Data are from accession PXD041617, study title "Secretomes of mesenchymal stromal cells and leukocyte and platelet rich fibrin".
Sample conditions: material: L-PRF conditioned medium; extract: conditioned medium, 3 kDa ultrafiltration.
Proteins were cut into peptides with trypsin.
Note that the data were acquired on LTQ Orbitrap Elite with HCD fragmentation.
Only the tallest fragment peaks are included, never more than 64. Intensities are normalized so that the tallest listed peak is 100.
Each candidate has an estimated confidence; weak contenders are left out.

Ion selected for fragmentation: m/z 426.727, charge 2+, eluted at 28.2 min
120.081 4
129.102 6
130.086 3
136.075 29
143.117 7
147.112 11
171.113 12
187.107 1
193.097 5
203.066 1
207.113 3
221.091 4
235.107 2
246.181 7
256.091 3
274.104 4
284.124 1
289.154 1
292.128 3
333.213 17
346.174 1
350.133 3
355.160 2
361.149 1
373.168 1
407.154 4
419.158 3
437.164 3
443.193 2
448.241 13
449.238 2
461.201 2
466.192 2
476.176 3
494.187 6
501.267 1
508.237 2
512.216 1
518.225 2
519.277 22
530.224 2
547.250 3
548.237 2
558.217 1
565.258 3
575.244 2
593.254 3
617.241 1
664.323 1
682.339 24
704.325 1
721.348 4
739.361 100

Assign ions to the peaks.
y1 +K = 147.112, y2 +V = 246.181, y3 +S = 333.213, y4 +D = 448.241, y5 +A = 519.277, y6 +Y = 682.339, y7 +G = 739.361, b2 +IG = 171.113, y1-H2O = 129.102, y1-NH3 = 130.086, y5-H2O = 501.267, y6-H2O = 664.323, y7-H2O = 721.348, a2 = 143.117, int SV = 187.107, int GY-CO = 193.097, int DS = 203.066, int YA-CO = 207.113, int GY = 221.091, int YA = 235.107, int ADS-H2O = 256.091, int ADS = 274.104, int GYA = 292.128, int YAD = 350.133, int ADSV = 373.168, int GYAD = 407.154, int YADS = 437.164, immonium Y = 136.075

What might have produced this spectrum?
IGYADSVK
Posterior probability: 99%